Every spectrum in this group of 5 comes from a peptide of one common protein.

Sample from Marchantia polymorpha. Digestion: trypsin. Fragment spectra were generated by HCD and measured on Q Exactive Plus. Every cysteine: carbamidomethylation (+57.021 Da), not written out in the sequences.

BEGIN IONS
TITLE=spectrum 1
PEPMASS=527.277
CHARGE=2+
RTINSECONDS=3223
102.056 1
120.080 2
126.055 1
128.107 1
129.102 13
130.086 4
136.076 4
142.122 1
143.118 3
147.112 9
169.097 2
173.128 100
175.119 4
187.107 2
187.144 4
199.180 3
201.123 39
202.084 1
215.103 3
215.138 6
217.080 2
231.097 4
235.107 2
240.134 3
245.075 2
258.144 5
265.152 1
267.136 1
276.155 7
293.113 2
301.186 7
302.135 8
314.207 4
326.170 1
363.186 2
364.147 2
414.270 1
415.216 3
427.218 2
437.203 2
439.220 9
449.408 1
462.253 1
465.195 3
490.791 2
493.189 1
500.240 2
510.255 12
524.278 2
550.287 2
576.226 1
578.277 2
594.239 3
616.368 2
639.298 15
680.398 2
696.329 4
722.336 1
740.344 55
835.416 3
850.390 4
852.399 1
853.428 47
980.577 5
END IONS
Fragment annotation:
| m/z | ion |
|---|---|
| 147.11 | y1 |
| 276.16 | y2 |
| 439.22 | y3 |
| 510.26 | y4 |
| 639.30 | y5 |
| 740.34 | y6 |
| 853.43 | y7 |
| 427.22 | y7^2 |
| 201.12 | b2 |
| 314.21 | b3 |
| 129.10 | y1-H2O |
| 130.09 | y1-NH3 |
| 258.14 | y2-H2O |
| 722.34 | y6-H2O |
| 835.42 | y7-H2O |
| 173.13 | a2 |
| 187.14 | int(IT-CO) |
| 215.14 | int(IT) |
| 231.10 | int(TE) |
| 235.11 | int(AY) |
| 293.11 | int(YE) |
| 302.14 | int(TEA) |
| 364.15 | int(EAY) |
| 415.22 | int(ITEA) |
| 465.20 | int(TEAY) |
| 493.19 | int(EAYE) |
| 102.06 | E immonium |
| 136.08 | Y immonium |
Call: SLITEAYEK
Est. probability: 99%

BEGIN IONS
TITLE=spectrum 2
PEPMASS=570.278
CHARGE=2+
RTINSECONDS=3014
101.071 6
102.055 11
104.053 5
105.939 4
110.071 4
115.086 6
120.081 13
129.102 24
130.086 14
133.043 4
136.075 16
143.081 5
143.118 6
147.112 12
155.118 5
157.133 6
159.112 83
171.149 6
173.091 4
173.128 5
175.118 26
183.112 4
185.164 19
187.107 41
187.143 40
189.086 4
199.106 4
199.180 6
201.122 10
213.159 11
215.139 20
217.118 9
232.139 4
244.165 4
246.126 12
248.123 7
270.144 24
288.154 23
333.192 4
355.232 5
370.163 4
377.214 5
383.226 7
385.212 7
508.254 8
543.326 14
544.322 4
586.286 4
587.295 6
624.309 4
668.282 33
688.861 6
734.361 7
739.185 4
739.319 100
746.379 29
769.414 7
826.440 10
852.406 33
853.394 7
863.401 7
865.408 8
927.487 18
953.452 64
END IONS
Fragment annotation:
| m/z | ion |
|---|---|
| 175.12 | y1 |
| 377.21 | y3 |
| 508.25 | y4 |
| 668.28 | y5 |
| 739.32 | y6 |
| 370.16 | y6^2 |
| 852.41 | y7 |
| 953.45 | y8 |
| 187.11 | b2 |
| 288.15 | b3 |
| 270.14 | b3-H2O |
| 383.23 | b4-H2O |
| 159.11 | a2 |
| 173.13 | int(VT-CO) |
| 183.11 | int(VT-H2O) |
| 187.14 | int(TI-CO) |
| 201.12 | int(VT) |
| 215.14 | int(TI) |
| 104.05 | M immonium |
| 133.04 | C(cam) immonium |
Call: SVTIACMTTR
Est. probability: 90%

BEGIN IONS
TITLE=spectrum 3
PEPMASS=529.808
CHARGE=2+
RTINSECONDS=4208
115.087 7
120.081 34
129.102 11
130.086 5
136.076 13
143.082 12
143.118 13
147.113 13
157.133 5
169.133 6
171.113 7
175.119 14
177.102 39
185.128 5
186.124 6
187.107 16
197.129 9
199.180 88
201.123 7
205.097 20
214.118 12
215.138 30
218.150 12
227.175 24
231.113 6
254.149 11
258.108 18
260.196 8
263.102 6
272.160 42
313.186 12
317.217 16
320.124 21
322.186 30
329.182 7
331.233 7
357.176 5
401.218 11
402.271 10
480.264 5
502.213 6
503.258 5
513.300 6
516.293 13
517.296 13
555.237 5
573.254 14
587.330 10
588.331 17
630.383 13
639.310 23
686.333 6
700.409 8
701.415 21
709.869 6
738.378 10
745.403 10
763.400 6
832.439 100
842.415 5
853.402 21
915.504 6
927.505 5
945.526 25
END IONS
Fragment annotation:
| m/z | ion |
|---|---|
| 147.11 | y1 |
| 260.20 | y2 |
| 331.23 | y3 |
| 402.27 | y4 |
| 630.38 | y6 |
| 745.40 | y7 |
| 832.44 | y8 |
| 945.53 | y9 |
| 227.18 | b2 |
| 129.10 | y1-H2O |
| 130.09 | y1-NH3 |
| 513.30 | y5-H2O |
| 927.51 | y9-H2O |
| 199.18 | a2 |
Call: ILSDVEAALK
Est. probability: 99%
Likely interfering peptide: AADVLAPFPR, charge 2, m/z 528.80; its peaks: b2 143.08, y1 175.12, b3 258.11, b4 357.18, y4 516.29, y5 587.33, y6 700.41

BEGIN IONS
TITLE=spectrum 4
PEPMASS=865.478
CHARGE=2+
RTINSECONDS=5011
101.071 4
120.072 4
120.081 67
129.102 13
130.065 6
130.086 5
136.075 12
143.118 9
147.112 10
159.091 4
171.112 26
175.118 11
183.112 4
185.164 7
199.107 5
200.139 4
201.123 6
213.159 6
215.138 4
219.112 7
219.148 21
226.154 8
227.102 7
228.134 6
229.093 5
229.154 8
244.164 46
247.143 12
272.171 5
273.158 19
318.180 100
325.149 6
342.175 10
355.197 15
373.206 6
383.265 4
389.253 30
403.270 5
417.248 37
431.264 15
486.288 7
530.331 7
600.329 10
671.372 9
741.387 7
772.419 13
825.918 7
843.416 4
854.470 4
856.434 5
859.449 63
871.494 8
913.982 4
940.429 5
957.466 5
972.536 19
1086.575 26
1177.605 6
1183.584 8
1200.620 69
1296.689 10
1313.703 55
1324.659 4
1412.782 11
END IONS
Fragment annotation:
| m/z | ion |
|---|---|
| 147.11 | y1 |
| 244.16 | y2 |
| 373.21 | y3 |
| 486.29 | y4 |
| 600.33 | y5 |
| 671.37 | y6 |
| 772.42 | y7 |
| 859.45 | y8 |
| 972.54 | y9 |
| 1086.58 | y10 |
| 1200.62 | y11 |
| 1313.70 | y12 |
| 1412.78 | y13 |
| 171.11 | b2 |
| 318.18 | b3 |
| 417.25 | b4 |
| 530.33 | b5 |
| 871.49 | b8 |
| 129.10 | y1-H2O |
| 130.09 | y1-NH3 |
| 226.15 | y2-H2O |
| 355.20 | y3-H2O |
| 1183.58 | y11-NH3 |
| 741.39 | b7-NH3 |
| 854.47 | b8-NH3 |
| 143.12 | a2 |
| 389.25 | a4 |
| 183.11 | int(IS-H2O) |
| 185.16 | int(VI-CO) |
| 199.11 | int(EP-CO) |
| 200.14 | int(IN-CO) |
| 201.12 | int(IS) |
| 213.16 | int(VI) |
| 219.11 | int(AF) |
| 219.15 | int(FV-CO) |
| 227.10 | int(EP) |
| 228.13 | int(IN) |
| 229.09 | int(NN) |
| 247.14 | int(FV) |
| 342.18 | int(INN) |
| 431.26 | int(AFVI) |
| 120.08 | F immonium |
Call: VAFVINNISTANLEPK
Est. probability: 99%

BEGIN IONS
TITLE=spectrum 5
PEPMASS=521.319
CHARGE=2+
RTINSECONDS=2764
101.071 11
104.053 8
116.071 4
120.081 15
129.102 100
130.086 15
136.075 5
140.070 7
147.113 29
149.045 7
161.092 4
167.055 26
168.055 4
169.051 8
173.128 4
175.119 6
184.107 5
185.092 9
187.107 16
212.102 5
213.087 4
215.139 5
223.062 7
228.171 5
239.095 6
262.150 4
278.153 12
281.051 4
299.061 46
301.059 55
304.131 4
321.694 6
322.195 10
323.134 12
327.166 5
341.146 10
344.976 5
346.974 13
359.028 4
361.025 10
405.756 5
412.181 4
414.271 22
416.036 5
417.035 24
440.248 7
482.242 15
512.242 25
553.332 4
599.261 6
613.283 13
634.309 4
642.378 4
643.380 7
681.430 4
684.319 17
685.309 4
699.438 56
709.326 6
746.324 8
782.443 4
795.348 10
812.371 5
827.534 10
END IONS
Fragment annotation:
| m/z | ion |
|---|---|
| 147.11 | y1 |
| 699.44 | y6 |
| 827.53 | y7 |
| 414.27 | y7^2 |
| 440.25 | b4 |
| 782.44 | b7 |
| 129.10 | y1-H2O |
| 130.09 | y1-NH3 |
| 681.43 | y6-H2O |
| 405.76 | y7-NH3^2 |
| 262.15 | b5-H2O^2 |
| 187.11 | a2 |
| 327.17 | int(PTQ) |
| 553.33 | int(PTQLL) |
| 101.07 | Q immonium |
Call: DVKPTQLLK
Est. probability: 99%

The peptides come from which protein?
CCR4-NOT transcription complex subunit 1-like (AXG93_4421s1330, A0A176WFJ4).